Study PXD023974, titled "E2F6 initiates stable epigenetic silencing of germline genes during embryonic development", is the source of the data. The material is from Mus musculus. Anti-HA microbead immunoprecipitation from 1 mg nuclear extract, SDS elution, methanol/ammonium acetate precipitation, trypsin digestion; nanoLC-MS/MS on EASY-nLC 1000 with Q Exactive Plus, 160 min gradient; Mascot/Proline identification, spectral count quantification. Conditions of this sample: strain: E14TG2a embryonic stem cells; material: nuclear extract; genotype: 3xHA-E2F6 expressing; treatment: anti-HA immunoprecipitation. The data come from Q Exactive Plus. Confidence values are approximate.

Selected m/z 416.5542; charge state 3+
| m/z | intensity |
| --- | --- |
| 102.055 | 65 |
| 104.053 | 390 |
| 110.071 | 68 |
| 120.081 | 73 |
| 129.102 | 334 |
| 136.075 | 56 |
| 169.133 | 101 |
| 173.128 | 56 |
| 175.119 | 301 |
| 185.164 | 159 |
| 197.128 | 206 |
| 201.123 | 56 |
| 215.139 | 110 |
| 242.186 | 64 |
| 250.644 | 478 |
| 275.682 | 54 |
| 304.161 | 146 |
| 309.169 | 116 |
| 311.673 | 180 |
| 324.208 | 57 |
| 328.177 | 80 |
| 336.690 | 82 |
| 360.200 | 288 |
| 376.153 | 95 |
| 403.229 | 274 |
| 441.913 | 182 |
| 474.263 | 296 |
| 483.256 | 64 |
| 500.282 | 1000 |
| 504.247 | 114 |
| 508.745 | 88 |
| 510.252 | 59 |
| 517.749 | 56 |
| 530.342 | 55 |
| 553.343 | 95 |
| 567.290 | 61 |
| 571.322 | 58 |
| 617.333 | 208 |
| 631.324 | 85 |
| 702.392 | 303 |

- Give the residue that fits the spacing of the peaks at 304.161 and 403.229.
  The gap equals 99.068 and corresponds to valine (V), which has a residue mass of 99.068.

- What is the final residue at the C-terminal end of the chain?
  The residue is arginine (R).

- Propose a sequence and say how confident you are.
  IKM[+15.9949]IDMPVER [98%]

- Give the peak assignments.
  {"102.055": "E immonium", "104.053": "M immonium", "169.133": "internal-PV-CO", "175.119": "y1", "197.128": "internal-PV", "242.186": "b2", "250.644": "y4++", "304.161": "y2", "309.169": "b5++", "376.153": "internal-M[+15.9949]ID", "403.229": "y3", "483.256": "y4-NH3", "500.282": "y4", "504.247": "internal-KM[+15.9949]ID", "617.333": "b5", "631.324": "y5"}

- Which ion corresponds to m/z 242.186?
  m/z 242.186 corresponds to b2, i.e. the first 2 residues (IK), charge 1+.

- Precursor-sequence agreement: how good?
  Expected m/z 416.5544; deviation -0.5 ppm.